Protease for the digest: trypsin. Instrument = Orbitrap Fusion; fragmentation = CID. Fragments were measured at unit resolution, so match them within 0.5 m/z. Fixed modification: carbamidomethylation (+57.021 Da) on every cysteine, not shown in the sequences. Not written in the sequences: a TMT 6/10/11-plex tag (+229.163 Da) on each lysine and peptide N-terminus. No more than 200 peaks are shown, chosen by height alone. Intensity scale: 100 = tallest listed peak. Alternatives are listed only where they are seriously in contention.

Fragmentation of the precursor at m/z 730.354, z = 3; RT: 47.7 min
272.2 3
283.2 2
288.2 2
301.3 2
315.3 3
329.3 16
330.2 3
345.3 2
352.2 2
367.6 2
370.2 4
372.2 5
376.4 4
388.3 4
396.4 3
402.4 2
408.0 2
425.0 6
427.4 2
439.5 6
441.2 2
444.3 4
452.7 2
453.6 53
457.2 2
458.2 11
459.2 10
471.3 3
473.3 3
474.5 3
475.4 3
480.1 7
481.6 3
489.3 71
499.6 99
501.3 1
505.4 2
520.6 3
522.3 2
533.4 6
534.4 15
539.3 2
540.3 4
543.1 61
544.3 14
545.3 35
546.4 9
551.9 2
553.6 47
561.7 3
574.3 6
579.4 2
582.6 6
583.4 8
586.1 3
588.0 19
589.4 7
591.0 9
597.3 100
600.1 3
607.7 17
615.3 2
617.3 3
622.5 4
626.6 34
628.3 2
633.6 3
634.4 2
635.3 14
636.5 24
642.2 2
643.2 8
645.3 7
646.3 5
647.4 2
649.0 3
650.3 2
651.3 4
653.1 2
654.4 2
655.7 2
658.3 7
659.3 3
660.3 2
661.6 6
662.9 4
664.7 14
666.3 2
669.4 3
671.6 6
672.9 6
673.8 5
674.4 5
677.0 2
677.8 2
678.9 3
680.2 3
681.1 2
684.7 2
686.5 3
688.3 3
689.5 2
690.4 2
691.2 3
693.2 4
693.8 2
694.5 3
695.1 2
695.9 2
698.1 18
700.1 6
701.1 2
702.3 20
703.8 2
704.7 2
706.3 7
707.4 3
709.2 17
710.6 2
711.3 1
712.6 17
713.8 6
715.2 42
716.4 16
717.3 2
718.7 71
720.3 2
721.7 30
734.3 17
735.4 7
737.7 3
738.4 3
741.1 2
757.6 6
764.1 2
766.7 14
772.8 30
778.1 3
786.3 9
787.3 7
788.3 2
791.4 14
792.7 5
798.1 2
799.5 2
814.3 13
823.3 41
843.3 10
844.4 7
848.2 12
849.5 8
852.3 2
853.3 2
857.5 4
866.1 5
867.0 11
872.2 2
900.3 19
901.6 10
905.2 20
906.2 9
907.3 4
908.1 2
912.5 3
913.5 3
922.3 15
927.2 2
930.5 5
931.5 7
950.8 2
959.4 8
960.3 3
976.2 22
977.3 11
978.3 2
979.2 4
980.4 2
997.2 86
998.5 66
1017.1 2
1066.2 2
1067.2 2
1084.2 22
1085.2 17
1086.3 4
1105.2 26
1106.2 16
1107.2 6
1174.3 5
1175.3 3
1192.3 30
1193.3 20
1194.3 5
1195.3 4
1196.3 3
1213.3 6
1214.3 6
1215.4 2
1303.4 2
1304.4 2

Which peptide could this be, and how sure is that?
{"GTSCVGGGAESPGGAGLSEGPR": "high"}

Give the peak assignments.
[(458.2, "y4"), (545.3, "y5"), (715.2, "y7"), (786.3, "y8"), (843.3, "y9"), (900.3, "y10"), (997.2, "y11"), (499.6, "y11^2"), (1084.2, "y12"), (543.1, "y12^2"), (1213.3, "y13"), (607.7, "y13^2"), (734.3, "b5"), (791.4, "b6"), (848.2, "b7"), (905.2, "b8"), (976.2, "b9"), (1105.2, "b10"), (1192.3, "b11"), (702.3, "b14^2"), (766.7, "b16^2"), (823.3, "b17^2"), (698.1, "y7-NH3"), (664.7, "b13-H2O^2"), (546.4, "y5 M+1"), (716.4, "y7 M+1"), (735.4, "b5 M+1"), (844.4, "y9 M+1"), (906.2, "b8 M+1"), (977.3, "b9 M+1"), (1085.2, "y12 M+1"), (1106.2, "b10 M+1"), (1193.3, "b11 M+1"), (1214.3, "y13 M+1")]

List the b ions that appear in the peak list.
b5, b6, b7, b8, b9, b10, b11, b14, b16 and b17.

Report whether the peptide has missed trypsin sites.
Zero.